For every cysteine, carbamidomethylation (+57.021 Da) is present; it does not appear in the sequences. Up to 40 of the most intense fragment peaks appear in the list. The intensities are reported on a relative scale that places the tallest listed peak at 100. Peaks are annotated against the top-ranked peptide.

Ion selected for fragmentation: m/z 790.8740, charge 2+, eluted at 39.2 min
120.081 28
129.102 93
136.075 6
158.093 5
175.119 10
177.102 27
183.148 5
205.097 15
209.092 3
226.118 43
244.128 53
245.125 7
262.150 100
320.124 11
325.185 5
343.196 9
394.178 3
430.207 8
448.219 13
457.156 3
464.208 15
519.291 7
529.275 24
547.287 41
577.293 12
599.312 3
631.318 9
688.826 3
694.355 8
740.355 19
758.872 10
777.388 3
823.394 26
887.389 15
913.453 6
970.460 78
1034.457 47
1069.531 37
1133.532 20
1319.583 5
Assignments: {"175.12": "y1 +R", "262.15": "y2 +S", "464.21": "y4 +SD", "577.29": "y5 +L", "740.36": "y6 +Y", "887.39": "y7 +M[Oxidation]", "1034.46": "y8 +F", "1133.53": "y9 +V", "631.32": "y10^2 +K", "688.83": "y11^2 +D", "205.10": "b2 +GF", "320.12": "b3 +D", "448.22": "b4 +K", "547.29": "b5 +V", "694.36": "b6 +F", "1319.58": "b11", "158.09": "y1-NH3", "245.13": "y2-NH3", "823.39": "y7-CH4SO", "970.46": "y8-CH4SO", "1069.53": "y9-CH4SO", "599.31": "y10-CH4SO^2", "430.21": "b4-H2O", "529.28": "b5-H2O", "777.39": "b7-CH4SO", "177.10": "a2", "519.29": "a5", "758.87": "parent-CH4SO^2", "244.13": "int DK", "343.20": "int DKV", "394.18": "int VFM[Oxidation]", "120.08": "imm F", "136.08": "imm Y"}
First choice: GFDKVFM[Oxidation]YLSDSR
Match confidence: 99%
Other contenders: none
PTMs: oxidation on M7
Chemical formula: C71H105N17O22S
Monoisotopic mass: 1579.7341 Da
Share of listed intensity explained: 81%
Organism: Homo sapiens
Precursor neutral mass: 1579.733 Da

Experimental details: Organism(s): Homo sapiens. The sample: material: urine; clinical group: healthy; extract: protein fraction (ultrafiltration retentate, digested); fraction: fraction 6; method: LC-MS/MS, Q Exactive. The peptide ions were fragmented by HCD.